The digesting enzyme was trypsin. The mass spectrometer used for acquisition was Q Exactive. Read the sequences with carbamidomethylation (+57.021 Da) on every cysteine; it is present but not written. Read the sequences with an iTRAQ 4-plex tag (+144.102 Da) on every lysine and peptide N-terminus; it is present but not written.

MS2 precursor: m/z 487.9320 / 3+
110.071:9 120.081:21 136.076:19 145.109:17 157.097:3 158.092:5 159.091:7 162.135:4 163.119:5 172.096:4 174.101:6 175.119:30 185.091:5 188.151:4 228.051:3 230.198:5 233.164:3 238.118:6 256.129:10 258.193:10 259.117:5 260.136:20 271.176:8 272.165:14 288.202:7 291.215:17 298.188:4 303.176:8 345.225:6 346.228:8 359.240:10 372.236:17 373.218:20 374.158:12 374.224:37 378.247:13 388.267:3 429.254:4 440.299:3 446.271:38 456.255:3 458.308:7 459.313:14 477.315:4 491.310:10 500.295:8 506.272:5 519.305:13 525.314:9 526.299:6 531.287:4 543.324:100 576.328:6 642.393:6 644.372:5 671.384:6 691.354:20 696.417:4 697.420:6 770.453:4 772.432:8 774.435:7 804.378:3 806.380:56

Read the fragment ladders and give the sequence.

With a charge of 3+, the precursor at m/z 487.9320 amounts to 1460.774 Da as a neutral molecule.

y series, read from the C-terminus, starting from water plus a proton (19.018):
y1 175.119: +156.101 = R
y2 288.202: +113.083 = L/I
y3 359.240: +71.038 = A
y4 446.271: +87.031 = S
y5 543.324: +97.053 = P
Remainder from the last y ion to MH+: 918.46 = a gap that this step does not resolve

Reading from the N-terminal end, the b series starts at a proton (1.007):
b1 258.193: +257.186 = L/I with the terminal +144.10
b2 372.236: +114.043 = N
b3 519.305: +147.069 = F
b4 576.328: +57.023 = G
b5 691.354: +115.026 = D
b6 806.380: +115.026 = D

Between the cleavages of b 806.380 and y 543.324, by the precursor mass: 113.08 = L/I

With a calculated mass of 1460.775 Da, LNFGDDIPSALR is the matched peptide. Note that the steps do not separate L from I.

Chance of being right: 0.99
Interpreted peaks: {"y1": 175.119, "y2": 288.202, "y3": 359.240, "y4": 446.271, "y5": 543.324, "y5++": 272.165, "b1": 258.193, "b2": 372.236, "b3": 519.305, "b4": 576.328, "b5": 691.354, "b6": 806.380, "y1-NH3": 158.092, "y2-NH3": 271.176, "y5-H2O": 525.314, "y5-NH3": 526.299, "a1": 230.198, "a3": 491.310, "int PS-CO": 157.097, "int PS": 185.091, "int PSA-H2O": 238.118, "int PSA": 256.129, "imm(F)": 120.081, "whole tag": 145.109}